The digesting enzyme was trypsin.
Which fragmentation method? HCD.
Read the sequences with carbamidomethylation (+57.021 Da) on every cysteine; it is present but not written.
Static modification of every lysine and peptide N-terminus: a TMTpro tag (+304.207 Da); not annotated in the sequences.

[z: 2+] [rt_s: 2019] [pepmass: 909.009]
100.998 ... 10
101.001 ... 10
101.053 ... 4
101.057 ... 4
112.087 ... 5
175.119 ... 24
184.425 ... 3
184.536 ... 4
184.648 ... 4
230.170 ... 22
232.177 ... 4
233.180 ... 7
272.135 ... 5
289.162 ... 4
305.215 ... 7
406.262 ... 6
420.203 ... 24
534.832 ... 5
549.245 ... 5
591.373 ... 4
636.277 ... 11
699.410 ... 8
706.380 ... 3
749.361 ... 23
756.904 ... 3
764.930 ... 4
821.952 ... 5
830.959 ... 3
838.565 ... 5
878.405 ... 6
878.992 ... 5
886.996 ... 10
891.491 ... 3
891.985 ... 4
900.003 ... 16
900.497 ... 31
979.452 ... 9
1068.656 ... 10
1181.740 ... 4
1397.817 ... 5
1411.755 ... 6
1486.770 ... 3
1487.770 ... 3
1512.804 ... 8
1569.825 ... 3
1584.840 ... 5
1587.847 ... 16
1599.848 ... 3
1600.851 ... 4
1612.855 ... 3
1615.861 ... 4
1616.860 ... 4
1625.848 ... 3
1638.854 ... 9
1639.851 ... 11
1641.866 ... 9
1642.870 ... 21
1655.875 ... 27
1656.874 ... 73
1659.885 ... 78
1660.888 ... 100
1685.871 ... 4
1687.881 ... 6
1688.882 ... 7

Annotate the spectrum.
175.12,y1
289.16,y2
420.20,y3
549.25,y4
636.28,y5
749.36,y6
878.41,y7
979.45,y8
1411.76,y9
706.38,y9 2+
406.26,b1
838.57,b2
1068.66,b4
1181.74,b5
591.37,b5 2+
1397.82,b7
699.41,b7 2+
764.93,b8 2+
821.95,b9 2+
272.14,y2-NH3
900.00,precursor-H2O 2+
900.50,precursor-NH3 2+
112.09,Imm-R-NH3
305.22,tag ion

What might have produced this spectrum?
TKTEISEMNR (99%)